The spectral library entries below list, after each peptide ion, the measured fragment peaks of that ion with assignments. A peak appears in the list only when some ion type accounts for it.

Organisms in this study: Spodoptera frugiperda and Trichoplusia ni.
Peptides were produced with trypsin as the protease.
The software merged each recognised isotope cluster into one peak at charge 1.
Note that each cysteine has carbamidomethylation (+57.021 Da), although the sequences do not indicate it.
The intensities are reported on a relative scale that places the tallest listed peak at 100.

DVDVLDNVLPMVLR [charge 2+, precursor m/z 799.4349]
187.107 21 = a2
215.103 19 = b2
330.129 100 = b3
615.367 87 = y5
728.449 74 = y6
754.323 12 = b7-NH3
827.524 11 = y7
941.560 57 = y8
1056.582 82 = y9
1169.676 92 = y10
Chance of being right: 99%

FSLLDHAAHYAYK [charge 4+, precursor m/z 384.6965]
120.081 100 = imm. F
129.102 13 = y1-H2O
130.086 10 = y1-NH3
136.076 19 = imm. Y
147.113 14 = y1
173.129 52 = int. SL-CO
199.179 4 = int. LL-CO
201.123 12 = int. SL
207.113 10 = a2
227.176 2 = int. LL
235.108 2 = b2
253.093 10 = int. DH
310.176 15 = y2
381.214 8 = y3
443.206 4 = int. AAHY
544.279 3 = y4
585.789 2 = y10-H2O++
594.792 3 = y10++
752.371 12 = y6
823.410 15 = y7
960.471 19 = y8
1075.499 16 = y9
Chance of being right: 99%

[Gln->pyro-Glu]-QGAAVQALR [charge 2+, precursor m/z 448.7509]
143.118 5 = int. AV-CO
158.093 2 = y1-NH3
171.113 2 = int. AV
175.119 16 = y1
200.103 1 = int. QA
212.103 5 = a3
228.134 2 = int. VQ
240.098 6 = b3
271.176 4 = y2-NH3
283.141 33 = a4
288.203 8 = y2
299.173 2 = int. AVQ
311.135 40 = b4
342.216 2 = y3-NH3
359.240 33 = y3
382.209 11 = a5
410.204 7 = b5
469.289 6 = y4-H2O
470.273 14 = y4-NH3
487.299 100 = y4
569.344 2 = y5-NH3
586.368 50 = y5
657.406 10 = y6
728.442 2 = y7
Chance of being right: 99%